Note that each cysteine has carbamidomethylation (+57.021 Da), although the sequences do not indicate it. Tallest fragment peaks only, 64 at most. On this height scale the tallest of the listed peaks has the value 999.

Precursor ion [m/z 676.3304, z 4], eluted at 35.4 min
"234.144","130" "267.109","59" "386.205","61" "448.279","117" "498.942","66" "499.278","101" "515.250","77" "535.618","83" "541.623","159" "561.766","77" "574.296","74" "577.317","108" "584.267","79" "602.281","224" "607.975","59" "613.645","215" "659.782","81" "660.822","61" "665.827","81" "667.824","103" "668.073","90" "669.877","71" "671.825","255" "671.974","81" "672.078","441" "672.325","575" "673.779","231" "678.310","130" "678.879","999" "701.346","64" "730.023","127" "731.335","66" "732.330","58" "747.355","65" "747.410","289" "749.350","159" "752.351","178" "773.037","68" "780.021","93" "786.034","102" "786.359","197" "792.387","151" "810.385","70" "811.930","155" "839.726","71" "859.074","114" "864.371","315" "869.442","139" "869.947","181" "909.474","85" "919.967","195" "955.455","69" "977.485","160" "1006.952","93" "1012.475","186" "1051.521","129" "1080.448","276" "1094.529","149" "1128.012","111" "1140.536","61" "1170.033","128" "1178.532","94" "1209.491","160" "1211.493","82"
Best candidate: KGAEESFDTDEHPRPQSTIETLSK (near certain, 99%)
PTMs: none | Molecular formula: C114H180N32O44 | Theoretical neutral mass: 2701.2831 Da | Precursor mass error: +3.5 ppm | Intensity explained: 74% | Bond coverage: 15 of 23 | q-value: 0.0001 | Residues whose order the peaks leave open: K1-G2, A3-E4, P13-T18, S23-K24
Fragment assignments: {"234.144": "y2", "267.109": "internal EH", "386.205": "b4", "448.279": "y4", "515.250": "b5", "541.623": "y14^3", "577.317": "y5", "584.267": "b6-18", "602.281": "b6", "613.645": "y16^3", "669.877": "y12-18^2", "671.825": "parent-18^4", "672.078": "parent-17^4", "672.325": "parent-17^4 M+1", "673.779": "b12^2", "678.879": "y12^2", "730.023": "y19^3", "731.335": "b7-18", "732.330": "b7-17", "747.410": "y13^2", "749.350": "b7", "752.351": "b20^3", "773.037": "y20^3", "786.034": "b21^3", "811.930": "y14^2", "839.726": "y22^3", "864.371": "b8", "869.442": "y15^2", "869.947": "y15^2 M+1", "919.967": "y16^2", "977.485": "y17^2", "1006.952": "b18^2", "1080.448": "b10", "1094.529": "y19^2", "1128.012": "b20^2", "1170.033": "b21-17^2", "1178.532": "b21^2", "1209.491": "b11"}

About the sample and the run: The specimen is from Adineta vaga. Sample conditions: material: whole animal soluble protein extract. Digestion: trypsin. The instrument used was timsTOF Pro.